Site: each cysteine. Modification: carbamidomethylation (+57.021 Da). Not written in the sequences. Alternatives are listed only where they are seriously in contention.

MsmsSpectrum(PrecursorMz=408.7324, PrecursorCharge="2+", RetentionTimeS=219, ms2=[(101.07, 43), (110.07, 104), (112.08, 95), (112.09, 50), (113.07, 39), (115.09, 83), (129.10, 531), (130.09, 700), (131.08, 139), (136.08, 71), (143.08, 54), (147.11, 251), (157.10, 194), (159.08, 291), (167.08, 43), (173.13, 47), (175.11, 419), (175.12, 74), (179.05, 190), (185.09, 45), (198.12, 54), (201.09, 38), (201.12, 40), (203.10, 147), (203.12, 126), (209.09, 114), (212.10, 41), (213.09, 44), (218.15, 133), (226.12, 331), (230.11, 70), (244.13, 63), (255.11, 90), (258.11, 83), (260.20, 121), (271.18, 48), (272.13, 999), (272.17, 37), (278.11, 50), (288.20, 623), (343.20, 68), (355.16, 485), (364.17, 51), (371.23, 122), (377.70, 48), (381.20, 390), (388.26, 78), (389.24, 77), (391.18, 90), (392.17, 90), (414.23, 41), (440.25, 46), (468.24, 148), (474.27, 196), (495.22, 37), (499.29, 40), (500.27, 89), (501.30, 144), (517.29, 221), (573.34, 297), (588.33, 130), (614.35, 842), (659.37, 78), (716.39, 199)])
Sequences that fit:
#1 KDVADIR [40%]
#2 DKVADLR [40%]
#3 KDVGELR [10%]
Fragment assignments, taking the likeliest candidate:
175.12: y1
288.20: y2
474.27: y4
573.34: y5
244.13: b2
343.20: b3
414.23: b4
271.18: y2-NH3
226.12: b2-H2O
112.09: R-NH3 immonium

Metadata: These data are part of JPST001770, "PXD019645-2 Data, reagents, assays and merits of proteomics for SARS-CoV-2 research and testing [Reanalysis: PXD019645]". Cell line proteomes, deep-scale with peptide fractionation; LC-MS/MS on an Orbitrap Fusion Lumos; reanalysed with MaxQuant. Protein digestion was performed with trypsin. Tandem mass spectra were obtained on Orbitrap Fusion Lumos.